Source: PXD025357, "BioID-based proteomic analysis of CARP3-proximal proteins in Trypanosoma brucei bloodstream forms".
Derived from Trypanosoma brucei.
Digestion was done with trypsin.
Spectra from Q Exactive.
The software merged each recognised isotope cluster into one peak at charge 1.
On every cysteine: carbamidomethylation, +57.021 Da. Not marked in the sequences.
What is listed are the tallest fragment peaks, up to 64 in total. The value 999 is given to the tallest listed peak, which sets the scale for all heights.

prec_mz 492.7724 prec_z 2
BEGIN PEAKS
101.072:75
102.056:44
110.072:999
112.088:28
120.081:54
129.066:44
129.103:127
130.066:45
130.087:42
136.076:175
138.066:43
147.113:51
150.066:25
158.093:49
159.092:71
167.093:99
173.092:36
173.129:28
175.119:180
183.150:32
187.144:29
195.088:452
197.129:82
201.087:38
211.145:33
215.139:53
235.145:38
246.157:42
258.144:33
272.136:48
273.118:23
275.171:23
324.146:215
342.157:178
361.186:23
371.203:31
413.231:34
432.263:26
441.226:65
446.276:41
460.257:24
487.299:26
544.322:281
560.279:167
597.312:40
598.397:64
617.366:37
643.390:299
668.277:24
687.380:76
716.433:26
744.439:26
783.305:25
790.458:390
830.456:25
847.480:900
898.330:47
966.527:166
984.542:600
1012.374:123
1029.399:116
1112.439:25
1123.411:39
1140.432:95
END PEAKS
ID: HGFVGVVNR 99%
PTMs: none
Chemical formula: C44H69N15O11
Calculated mass: 983.5301 Da
Intensity explained: 68%
Bond coverage: 7 of 8
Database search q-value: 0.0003
Fragment assignments: 175.119 y1 | 487.299 y4 | 544.322 y5 | 643.390 y6 | 790.458 y7 | 847.480 y8 | 195.088 b2 | 342.157 b3 | 441.226 b4 | 597.312 b6 | 158.093 y1-NH3 | 272.136 y2-NH3 | 371.203 y3-NH3 | 830.456 y8-NH3 | 324.146 b3-H2O | 167.093 a2 | 413.231 a4 | 984.542 precursor | 361.186 GFVG internal | 110.072 immonium H | 112.088 immonium R-NH3 | 120.081 immonium F